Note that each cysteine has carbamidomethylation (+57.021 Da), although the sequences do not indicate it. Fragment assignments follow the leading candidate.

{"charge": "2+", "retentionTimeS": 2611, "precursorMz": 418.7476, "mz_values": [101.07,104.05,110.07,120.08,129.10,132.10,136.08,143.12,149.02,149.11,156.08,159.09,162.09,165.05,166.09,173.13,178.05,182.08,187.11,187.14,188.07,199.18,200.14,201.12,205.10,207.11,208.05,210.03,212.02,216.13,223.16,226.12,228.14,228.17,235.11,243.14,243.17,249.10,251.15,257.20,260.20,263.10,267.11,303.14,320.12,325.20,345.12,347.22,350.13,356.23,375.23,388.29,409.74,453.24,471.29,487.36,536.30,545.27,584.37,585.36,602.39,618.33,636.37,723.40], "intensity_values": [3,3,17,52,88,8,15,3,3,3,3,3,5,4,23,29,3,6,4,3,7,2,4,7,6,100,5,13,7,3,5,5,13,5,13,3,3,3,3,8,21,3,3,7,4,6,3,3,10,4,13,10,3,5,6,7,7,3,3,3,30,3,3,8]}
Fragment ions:
  132.10 y1+ +L
  260.20 y2+ +K
  388.29 y3+ +K
  487.36 y4+ +V
  602.39 y5+ +D
  375.23 y6++ +F
  235.11 b2+ +SF
  350.13 b3+ +D
  243.17 y2-NH3+
  584.37 y5-H2O+
  585.36 y5-NH3+
  207.11 a2+
  409.74 precursor-H2O++
  228.17 internal-VK
  257.20 internal-KK
  263.10 internal-FD
  471.29 internal-DVKK
  120.08 imm(F)
Peptide candidates:
1) SFDVKKL (very strong)
Mods: none; Chemical formula: C39H65N9O11; Calculated monoisotopic mass: 835.4804 Da; Intensity explained: 45%; From protein: ATP-dependent RNA helicase DDX1 (DDX1, Q92499); Taxon: Homo sapiens; Precursor neutral mass: 835.481 Da; Peptide ends: one end was not made by the enzyme

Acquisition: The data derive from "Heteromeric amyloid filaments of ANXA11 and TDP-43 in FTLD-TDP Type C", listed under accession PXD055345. The sample originates from Homo sapiens. Sample details: material: prefrontal cortex, sarkosyl-insoluble filament extract; clinical group: FTLD-TDP type C; extract: sarkosyl-insoluble, chymotrypsin digest; fraction: 2. Enzyme: chymotrypsin. The measurements used Q Exactive Plus as the mass spectrometer and HCD for fragmentation.